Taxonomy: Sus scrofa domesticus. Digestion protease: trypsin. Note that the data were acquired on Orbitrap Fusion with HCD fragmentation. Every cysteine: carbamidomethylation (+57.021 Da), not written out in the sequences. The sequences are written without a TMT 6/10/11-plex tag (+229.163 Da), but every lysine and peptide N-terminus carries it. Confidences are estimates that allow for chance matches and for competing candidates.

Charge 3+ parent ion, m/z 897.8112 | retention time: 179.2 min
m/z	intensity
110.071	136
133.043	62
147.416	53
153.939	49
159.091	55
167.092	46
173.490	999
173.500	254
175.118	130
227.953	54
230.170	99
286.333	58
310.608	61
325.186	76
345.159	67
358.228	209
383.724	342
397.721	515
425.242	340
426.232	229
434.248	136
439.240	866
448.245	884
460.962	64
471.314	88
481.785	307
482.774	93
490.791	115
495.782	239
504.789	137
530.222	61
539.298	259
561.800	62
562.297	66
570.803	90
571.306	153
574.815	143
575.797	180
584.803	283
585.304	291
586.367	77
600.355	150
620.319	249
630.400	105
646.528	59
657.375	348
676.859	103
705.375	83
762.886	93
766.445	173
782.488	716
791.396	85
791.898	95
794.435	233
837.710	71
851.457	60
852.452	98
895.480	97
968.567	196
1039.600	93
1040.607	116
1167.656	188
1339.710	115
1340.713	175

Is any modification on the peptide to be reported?
No.

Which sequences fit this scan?
QIEGHTICALGDGAAWPVQGLIR (0.99)

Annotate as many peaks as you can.
* 175.118 = y(1) +R
* 586.367 = y(5)
* 782.488 = y(7) +PV
* 968.567 = y(8) +W
* 1039.600 = y(9) +A
* 1167.656 = y(11) +GA
* 1339.710 = y(13) +GD
* 358.228 = b(1) +Q
* 471.314 = b(2) +I
* 600.355 = b(3) +E
* 657.375 = b(4) +G
* 794.435 = b(5) +H
* 397.721 = b(5) 2+
* 895.480 = b(6) +T
* 448.245 = b(6) 2+
* 504.789 = b(7) 2+ +I
* 584.803 = b(8) 2+ +C
* 620.319 = b(9) 2+ +A
* 676.859 = b(10) 2+ +L
* 705.375 = b(11) 2+ +G
* 762.886 = b(12) 2+ +D
* 791.396 = b(13) 2+ +G
* 439.240 = b(6)-H2O 2+
* 495.782 = b(7)-H2O 2+
* 575.797 = b(8)-H2O 2+
* 766.445 = a(5)
* 325.186 = int(PVQ)
* 345.159 = int(ICA)
* 110.071 = immonium H
* 133.043 = immonium C(cam)
* 159.091 = immonium W
* 230.170 = tag ion
* 585.304 = b(8) 2+ 13C
* 791.898 = b(13) 2+ 13C
* 1040.607 = y(9) 13C
* 1340.713 = y(13) 13C

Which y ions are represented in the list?
y1, y5, y7, y8, y9, y11 and y13.